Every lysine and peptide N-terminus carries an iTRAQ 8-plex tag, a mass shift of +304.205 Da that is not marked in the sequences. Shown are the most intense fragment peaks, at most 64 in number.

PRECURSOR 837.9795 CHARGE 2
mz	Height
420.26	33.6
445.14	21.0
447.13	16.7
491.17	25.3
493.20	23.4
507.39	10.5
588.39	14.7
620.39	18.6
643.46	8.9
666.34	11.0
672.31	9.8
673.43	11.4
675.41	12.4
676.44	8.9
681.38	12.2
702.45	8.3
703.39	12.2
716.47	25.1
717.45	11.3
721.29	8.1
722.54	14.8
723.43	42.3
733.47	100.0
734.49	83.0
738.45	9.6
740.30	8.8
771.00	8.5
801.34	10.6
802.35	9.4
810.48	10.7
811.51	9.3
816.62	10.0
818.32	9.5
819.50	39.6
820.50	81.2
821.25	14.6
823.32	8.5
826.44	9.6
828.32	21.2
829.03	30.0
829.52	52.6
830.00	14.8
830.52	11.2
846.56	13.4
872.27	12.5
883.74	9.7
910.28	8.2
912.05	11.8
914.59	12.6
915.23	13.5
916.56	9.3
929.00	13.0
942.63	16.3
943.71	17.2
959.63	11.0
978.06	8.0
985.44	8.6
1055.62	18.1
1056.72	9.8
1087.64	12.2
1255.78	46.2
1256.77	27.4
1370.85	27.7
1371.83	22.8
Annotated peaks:
ion	m/z
y4+	588.39
y5+	716.47
y6+	829.52
y7+	942.63
y8+	1055.62
y10+	1255.78
b1+	420.26
b2+	507.39
b3+	620.39
b4+	733.47
b5+	846.56
b6+	959.63
b7+	1087.64
b9-NH3+	1370.85
prec-H2O++	829.03
y5+ 13C	717.45
y8+ 13C	1056.72
b9-NH3+ 13C	1371.83
Candidates, best first:
  DSLLIIQWNIR (prob. 99%)
Modified residues: only the fixed ones
Explained intensity: 38%
Bonds covered: 7 of 10
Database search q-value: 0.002
Observed mass: 1673.944 Da
Residues the ladder does not order: W8-R11

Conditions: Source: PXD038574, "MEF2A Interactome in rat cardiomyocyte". This sample is of Rattus norvegicus origin. Experimental condition: strain: Sprague Dawley; material: primary neonatal cardiomyocytes; treatment: anti-Flag immunoprecipitation; medium: DMEM/F12 with 10% fetal bovine serum; mixed conditions: 3 Flag-MEF2A transfected and 3 non-transfected control IPs. Digestion of the proteins employed trypsin. MS instrument: Orbitrap Fusion | fragmentation: CID. Fragment m/z values are accurate only to about 0.5.